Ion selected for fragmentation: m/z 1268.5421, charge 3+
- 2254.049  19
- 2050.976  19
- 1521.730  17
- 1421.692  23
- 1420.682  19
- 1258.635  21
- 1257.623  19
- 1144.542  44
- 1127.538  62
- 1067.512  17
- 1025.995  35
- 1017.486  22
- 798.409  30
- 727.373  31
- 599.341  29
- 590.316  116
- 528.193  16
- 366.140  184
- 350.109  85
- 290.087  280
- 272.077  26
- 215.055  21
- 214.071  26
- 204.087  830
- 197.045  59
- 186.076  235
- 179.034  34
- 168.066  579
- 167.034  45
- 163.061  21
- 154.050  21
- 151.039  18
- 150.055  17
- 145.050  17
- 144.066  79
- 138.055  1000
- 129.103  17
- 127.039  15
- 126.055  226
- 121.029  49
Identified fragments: y_1-H2O = 129.10; HexNAc fragment = 138.06; HexNAc fragment = 144.07; HexNAc-2H2O = 168.07; HexNAc-H2O = 186.08; HexNAc = 204.09; HexHexNAc = 366.14; Hex2HexNAc = 528.19; y_6 = 590.32; y_7 = 727.37; y_8 = 798.41; Y0^2+ = 1026.00; Y1^2+ = 1127.54; y_11 = 1144.54; y_12 = 1257.62; y_12 iso1 = 1258.64; y_13 = 1420.68; y_13 iso1 = 1421.69; y_14 = 1521.73; Y0 = 2050.98; Y1 = 2254.05
Peptide call: SSLNQTYIC(+57.02)SVAHPASSTK carrying about 1753 Da of N-glycan of unsettled composition
Chance of being right: 0.90

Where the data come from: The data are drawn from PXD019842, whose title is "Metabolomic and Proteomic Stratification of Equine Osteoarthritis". Derived from Equus caballus. Recorded for this sample: material: synovial fluid; extract: native (no depletion). Cleaved with trypsin. Source instrument: Q Exactive.